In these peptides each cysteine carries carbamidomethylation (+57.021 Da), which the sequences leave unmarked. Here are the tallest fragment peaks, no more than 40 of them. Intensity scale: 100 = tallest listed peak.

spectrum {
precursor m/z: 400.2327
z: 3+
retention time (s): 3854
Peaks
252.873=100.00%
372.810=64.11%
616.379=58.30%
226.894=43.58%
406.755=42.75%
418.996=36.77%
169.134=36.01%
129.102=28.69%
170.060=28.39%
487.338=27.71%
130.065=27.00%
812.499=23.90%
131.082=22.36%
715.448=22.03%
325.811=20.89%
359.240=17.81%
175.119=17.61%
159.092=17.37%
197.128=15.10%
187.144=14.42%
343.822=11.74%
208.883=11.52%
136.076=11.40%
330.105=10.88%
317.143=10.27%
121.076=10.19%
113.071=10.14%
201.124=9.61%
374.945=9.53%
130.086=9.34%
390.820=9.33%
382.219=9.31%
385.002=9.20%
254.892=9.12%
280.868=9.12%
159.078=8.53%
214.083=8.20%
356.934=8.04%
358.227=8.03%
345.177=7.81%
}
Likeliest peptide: GTLDPVEKALR
Probability: 99%
Molecular formula: C52H91N15O17; Calculated monoisotopic mass: 1197.6717 Da; Precursor mass error: +3.8 ppm; Intensity explained: 29%; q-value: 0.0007; Protein: Heat shock cognate 71 kDa protein (HSPA8, P11142); Taxon: Homo sapiens
Assigned peaks:
a2: 131.08
b2: 159.08
y1: 175.12
y6++: 358.23
y3: 359.24
y7++: 406.76
y4: 487.34
y5: 616.38
y6: 715.45
y7: 812.50

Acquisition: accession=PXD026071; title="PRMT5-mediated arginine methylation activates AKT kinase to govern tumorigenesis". Derived from Homo sapiens. Conditions of this sample: strain: HEK293T; material: cells; genotype: HA-AKT1 overexpression; time: 48 h post transfection; extract: HA immunoprecipitation, AKT1 gel band. Peptides were produced with trypsin as the protease. Acquired on Orbitrap Fusion Lumos with HCD.